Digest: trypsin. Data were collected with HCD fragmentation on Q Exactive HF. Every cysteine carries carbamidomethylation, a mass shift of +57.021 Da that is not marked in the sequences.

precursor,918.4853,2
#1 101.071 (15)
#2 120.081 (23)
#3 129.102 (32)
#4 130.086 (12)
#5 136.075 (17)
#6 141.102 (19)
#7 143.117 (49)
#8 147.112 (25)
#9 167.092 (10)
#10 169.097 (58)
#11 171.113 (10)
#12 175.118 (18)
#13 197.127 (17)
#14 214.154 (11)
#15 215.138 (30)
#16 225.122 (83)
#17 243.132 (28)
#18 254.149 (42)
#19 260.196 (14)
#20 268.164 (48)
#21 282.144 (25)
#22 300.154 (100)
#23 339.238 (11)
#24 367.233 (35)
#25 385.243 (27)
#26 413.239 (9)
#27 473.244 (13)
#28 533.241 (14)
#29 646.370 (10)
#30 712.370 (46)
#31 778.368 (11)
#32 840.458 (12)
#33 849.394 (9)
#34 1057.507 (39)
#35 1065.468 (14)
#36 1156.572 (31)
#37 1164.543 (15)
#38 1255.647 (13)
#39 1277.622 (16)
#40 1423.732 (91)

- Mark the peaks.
  * 147.112 = y1
* 260.196 = y2
* 646.370 = y6
* 840.458 = y8
* 1057.507 = y10
* 1156.572 = y11
* 1255.647 = y12
* 1423.732 = y14
* 712.370 = y14++
* 243.132 = b2
* 300.154 = b3
* 413.239 = b4
* 129.102 = y1-H2O
* 130.086 = y1-NH3
* 225.122 = b2-H2O
* 282.144 = b3-H2O
* 215.138 = a2
* 385.243 = a4
* 141.102 = internal PA-CO
* 143.117 = internal LG-CO
* 169.097 = internal PA
* 171.113 = internal LG
* 268.164 = internal GIP
* 367.233 = internal PAVV

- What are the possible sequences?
  ELGIPAVVGCGHATDVLK
Confidence in the match: 0.99

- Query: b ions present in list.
  b2, b3 and b4.

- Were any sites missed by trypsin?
  No missed cleavages.

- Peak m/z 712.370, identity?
  The peak at m/z 712.370 is the ion y14++, which here means the last 14 residues (PAVVGCGHATDVLK), charge 2+.

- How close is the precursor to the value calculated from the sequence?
  Against the calculated m/z of 918.4878, the error is -2.8 ppm.